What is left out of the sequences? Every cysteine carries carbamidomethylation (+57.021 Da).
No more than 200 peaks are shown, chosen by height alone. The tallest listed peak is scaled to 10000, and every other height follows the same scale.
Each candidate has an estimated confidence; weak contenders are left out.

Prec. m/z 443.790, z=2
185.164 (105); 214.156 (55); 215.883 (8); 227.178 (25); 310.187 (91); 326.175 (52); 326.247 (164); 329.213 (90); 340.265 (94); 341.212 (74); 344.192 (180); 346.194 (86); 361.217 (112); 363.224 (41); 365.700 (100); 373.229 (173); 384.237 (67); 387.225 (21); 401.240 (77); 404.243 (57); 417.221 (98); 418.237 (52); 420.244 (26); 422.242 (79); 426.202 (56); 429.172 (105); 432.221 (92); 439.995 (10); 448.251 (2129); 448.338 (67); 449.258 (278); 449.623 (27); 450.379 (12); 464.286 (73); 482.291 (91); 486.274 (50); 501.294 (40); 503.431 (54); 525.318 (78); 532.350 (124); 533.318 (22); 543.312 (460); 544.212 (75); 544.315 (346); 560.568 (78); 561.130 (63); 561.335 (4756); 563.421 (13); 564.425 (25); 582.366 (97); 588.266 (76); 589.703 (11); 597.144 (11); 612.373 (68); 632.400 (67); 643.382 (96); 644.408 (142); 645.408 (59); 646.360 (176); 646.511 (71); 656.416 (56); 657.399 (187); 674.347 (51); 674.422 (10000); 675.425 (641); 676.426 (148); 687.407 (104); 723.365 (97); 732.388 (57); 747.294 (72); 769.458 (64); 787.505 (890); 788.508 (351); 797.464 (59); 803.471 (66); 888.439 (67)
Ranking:
1. VIIISSVR (99%)
Mods: none
Formula: C40H75N11O11
Calculated mass: 885.5648 Da
Bonds covered: 5 of 7
Observed mass: 885.565 Da
Explained peaks: a(2) = 185.164, b(3) = 326.247, y(3)-NH3 = 344.192, y(3) = 361.217, internal-ISSV = 387.225, internal-IISS = 401.240, y(4) = 448.251, y(4) isotope = 449.258, y(5) = 561.335, y(6)-H2O = 656.416, y(6)-NH3 = 657.399, y(6) = 674.422, y(6) isotope = 675.425, y(6) 2nd isotope = 676.426, y(7) = 787.505, y(7) isotope = 788.508

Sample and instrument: Material from Flavobacterium johnsoniae was analysed. Digestion: trypsin. Which instrument? timsTOF Pro.